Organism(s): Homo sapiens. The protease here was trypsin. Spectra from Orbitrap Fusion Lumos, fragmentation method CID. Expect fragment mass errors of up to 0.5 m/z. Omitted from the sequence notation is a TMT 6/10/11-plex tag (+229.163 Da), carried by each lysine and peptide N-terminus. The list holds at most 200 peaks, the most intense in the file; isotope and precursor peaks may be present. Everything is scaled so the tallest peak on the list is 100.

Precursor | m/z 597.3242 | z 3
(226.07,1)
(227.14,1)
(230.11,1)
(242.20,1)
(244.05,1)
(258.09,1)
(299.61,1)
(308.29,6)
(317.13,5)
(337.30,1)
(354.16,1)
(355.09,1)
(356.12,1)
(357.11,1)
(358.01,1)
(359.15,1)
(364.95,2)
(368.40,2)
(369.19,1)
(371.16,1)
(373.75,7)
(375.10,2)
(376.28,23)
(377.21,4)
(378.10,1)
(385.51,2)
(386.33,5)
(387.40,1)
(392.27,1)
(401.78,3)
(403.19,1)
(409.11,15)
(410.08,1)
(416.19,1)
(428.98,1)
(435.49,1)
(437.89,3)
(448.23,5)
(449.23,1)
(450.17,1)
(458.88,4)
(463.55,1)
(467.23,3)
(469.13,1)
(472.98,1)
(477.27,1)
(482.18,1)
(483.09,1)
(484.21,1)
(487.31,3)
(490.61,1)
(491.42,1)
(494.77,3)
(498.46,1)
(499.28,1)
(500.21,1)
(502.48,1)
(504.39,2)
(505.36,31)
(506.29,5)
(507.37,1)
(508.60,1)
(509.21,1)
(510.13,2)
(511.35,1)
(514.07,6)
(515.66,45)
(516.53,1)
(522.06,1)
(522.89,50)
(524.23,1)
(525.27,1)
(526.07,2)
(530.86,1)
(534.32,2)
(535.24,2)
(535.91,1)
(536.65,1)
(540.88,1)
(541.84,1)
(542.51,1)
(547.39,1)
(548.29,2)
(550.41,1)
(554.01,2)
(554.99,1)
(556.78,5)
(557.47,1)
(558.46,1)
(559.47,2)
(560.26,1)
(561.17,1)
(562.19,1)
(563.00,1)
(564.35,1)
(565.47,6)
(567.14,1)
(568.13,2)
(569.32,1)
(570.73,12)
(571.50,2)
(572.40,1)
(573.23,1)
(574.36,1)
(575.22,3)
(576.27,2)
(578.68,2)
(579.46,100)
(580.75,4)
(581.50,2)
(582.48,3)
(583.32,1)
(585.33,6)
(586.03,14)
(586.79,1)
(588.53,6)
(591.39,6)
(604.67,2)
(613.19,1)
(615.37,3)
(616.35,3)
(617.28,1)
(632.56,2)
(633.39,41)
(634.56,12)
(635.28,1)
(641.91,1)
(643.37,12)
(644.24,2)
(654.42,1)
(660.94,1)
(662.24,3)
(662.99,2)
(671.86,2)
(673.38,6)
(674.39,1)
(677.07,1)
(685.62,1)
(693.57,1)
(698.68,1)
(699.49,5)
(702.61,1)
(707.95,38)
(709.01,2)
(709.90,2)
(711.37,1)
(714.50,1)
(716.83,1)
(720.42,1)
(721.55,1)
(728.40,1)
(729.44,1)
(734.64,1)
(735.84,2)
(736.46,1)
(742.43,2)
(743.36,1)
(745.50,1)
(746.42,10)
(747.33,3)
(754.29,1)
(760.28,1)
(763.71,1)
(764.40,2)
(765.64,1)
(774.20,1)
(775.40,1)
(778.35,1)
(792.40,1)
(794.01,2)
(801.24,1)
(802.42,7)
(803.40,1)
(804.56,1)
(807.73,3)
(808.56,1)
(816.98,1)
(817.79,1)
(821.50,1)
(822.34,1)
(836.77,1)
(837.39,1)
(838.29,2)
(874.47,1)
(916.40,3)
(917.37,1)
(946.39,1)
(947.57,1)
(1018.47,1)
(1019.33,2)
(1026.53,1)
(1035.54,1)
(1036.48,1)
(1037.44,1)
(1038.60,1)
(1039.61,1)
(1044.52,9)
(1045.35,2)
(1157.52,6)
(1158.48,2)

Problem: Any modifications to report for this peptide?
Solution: Yes, it bears oxidation on M1.

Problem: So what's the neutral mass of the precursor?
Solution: Using (m/z − 1.00728) × 3, the mass is 1788.951 Da.

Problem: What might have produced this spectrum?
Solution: M[+15.9949]APQENQLQEK
How sure: confident, 99%

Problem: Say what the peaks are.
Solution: 579.46 is b8 2+; 522.89 is b7 2+; 633.39 is y3; 505.36 is y2; 376.28 is y1; 634.56 is y3 iso1; 570.73 is b8-H2O 2+ or b8-NH3 2+; 643.37 is b9 2+; 746.42 is y4; 1044.52 is b7; 373.75 is y4 2+; 802.42 is b5; 673.38 is b4; 1157.52 is b8; 448.23 is b2; 506.29 is y2 iso1; 458.88 is b6 2+; 615.37 is y3-H2O; 916.40 is b6; 487.31 is y2-H2O; 494.77 is y6 2+; 437.89 is y5 2+; 747.33 is y4 iso1; 401.78 is b5 2+; 1158.48 is b8 iso1; 1045.35 is b7 iso1; 917.37 is b6 iso1; 803.40 is b5 iso1; 674.39 is b4 iso1; 449.23 is b2 iso1

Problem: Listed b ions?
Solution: b2, b4, b5, b6, b7, b8 and b9.

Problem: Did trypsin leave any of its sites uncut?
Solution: The peptide contains none.